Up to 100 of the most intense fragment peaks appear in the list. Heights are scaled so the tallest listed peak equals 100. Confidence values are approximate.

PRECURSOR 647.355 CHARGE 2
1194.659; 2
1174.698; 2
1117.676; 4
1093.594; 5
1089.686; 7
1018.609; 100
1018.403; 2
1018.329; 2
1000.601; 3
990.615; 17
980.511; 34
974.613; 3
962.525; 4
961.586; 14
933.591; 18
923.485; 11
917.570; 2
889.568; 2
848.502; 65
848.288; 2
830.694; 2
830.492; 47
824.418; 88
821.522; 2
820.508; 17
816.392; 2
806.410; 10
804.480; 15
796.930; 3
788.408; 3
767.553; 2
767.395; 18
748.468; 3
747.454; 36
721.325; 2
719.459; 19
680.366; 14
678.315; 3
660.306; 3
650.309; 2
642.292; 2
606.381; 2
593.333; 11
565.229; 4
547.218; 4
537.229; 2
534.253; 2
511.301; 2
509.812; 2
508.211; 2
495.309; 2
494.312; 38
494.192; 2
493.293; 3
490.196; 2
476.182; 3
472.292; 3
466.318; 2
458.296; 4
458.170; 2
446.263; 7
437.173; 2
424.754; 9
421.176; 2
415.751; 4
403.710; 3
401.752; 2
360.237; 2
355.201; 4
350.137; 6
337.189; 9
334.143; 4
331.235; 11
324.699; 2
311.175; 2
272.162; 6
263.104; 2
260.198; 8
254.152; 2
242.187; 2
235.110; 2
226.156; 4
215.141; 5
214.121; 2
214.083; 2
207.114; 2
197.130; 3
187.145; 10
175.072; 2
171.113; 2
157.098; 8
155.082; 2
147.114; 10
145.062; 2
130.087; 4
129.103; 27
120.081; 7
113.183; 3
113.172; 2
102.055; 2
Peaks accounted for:
147.114	y1 +K
260.198	y2 +L
331.235	y3 +A
446.263	y4 +D
593.333	y5 +F
680.366	y6 +S
767.395	y7 +S
824.418	y8 +G
923.485	y9 +V
980.511	y10 +G
1093.594	y11 +L
129.103	y1-H2O
130.087	y1-NH3
242.187	y2-H2O
806.410	y8-H2O
403.710	y8-H2O++
214.121	int(GVG)
254.152	int(TLG-H2O)
272.162	int(TLG)
334.143	int(FDA)
350.137	int(SFD)
421.176	int(SFDA)
120.081	imm(F)
Plausible peptides: {"VTLGVGSSFDALK": "probable"}
PTMs: none | Share of listed intensity explained: 34% | Protein's organism: Saccharomyces cerevisiae | Order not fixed by the main ion series: V1-T2

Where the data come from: Sample origin: Saccharomyces cerevisiae. Recorded for this sample: material: mitochondria; genotype: fmp40 deletion; method: Orbitrap Exploris 480, DDA positive mode. Enzyme: trypsin. Fragmentation method: HCD.